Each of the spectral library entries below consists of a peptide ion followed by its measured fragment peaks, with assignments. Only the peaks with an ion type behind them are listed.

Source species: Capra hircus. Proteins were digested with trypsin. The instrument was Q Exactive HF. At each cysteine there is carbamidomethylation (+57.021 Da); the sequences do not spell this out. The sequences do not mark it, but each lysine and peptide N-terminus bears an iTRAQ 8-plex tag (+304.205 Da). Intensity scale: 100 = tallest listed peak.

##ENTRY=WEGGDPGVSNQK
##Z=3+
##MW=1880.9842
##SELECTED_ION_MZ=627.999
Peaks
101.071	11 imm Q,
254.150	6 PGV internal,
305.208	28 intact tag,
451.314	58 y1,
463.293	13 a1,
491.287	34 b1,
561.360	7 y2-H2O,
562.350	19 y2-NH3,
579.373	25 y2,
620.331	28 b2,
676.386	7 y3-NH3,
677.356	6 b3,
693.415	10 y3,
734.381	12 b4,
763.422	12 y4-NH3,
780.446	22 y4,
831.385	7 b5-H2O,
849.400	100 b5,
1003.476	52 b7
END
Confidence: very high, 99%

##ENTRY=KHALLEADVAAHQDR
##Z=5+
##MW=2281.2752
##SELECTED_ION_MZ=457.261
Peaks
102.055	6 imm E,
110.071	100 imm H,
157.134	6 AL-CO internal,
158.093	3 y1-NH3,
175.119	23 y1,
185.129	4 AL internal,
209.103	6 HA internal,
215.139	8 LE-CO internal,
243.134	7 LE internal,
278.135	14 y4 2+,
286.140	4 ADV internal,
290.146	6 y2,
292.193	36 b2 3+,
298.104	6 EAD-H2O internal,
305.209	9 intact tag,
313.654	3 y5 2+,
315.872	23 b3 3+,
316.114	4 EAD internal,
349.171	4 y6 2+,
353.566	10 b4 3+,
369.256	96 b1 2+,
391.261	3 b5 3+,
398.706	3 y7 2+,
401.177	3 y3-NH3,
418.205	17 y3,
434.274	7 b6 3+,
437.786	27 b2 2+,
473.305	17 b3 2+,
496.297	5 b8 3+,
529.847	11 b4 2+,
555.263	18 y4,
626.300	17 y5,
650.912	4 b6 2+,
697.337	22 y6,
743.943	10 b8 2+,
796.405	8 y7,
911.430	5 y8,
982.473	6 y9,
1111.504	4 y10
END
Confidence: very high, 99%

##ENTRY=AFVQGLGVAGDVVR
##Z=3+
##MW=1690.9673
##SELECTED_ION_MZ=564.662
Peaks
101.071	23 imm Q,
129.102	15 GV-CO internal,
143.119	7 GL-CO internal,
157.097	7 GV internal,
158.093	5 y1-NH3,
171.114	9 GL internal,
175.119	36 y1,
186.088	5 QG internal,
199.144	4 VV internal,
228.134	8 VQ internal,
244.094	9 AGD internal,
257.162	5 y2-NH3,
272.125	5 GDV internal,
274.189	5 y2,
305.211	8 intact tag,
343.163	8 VAGD internal,
348.251	4 a1,
373.256	33 y3,
376.247	69 b1,
471.257	5 y4-NH3,
488.285	6 y4,
495.322	26 a2,
523.315	100 b2,
545.305	28 y5,
594.389	10 a3,
616.342	50 y6,
622.383	35 b3,
715.414	11 y7,
750.440	13 b4,
755.407	4 y8-NH3,
772.432	50 y8,
807.460	34 b5,
885.515	6 y9,
920.543	4 b6,
942.540	20 y10,
977.577	12 b7
END
Confidence: very high, 99%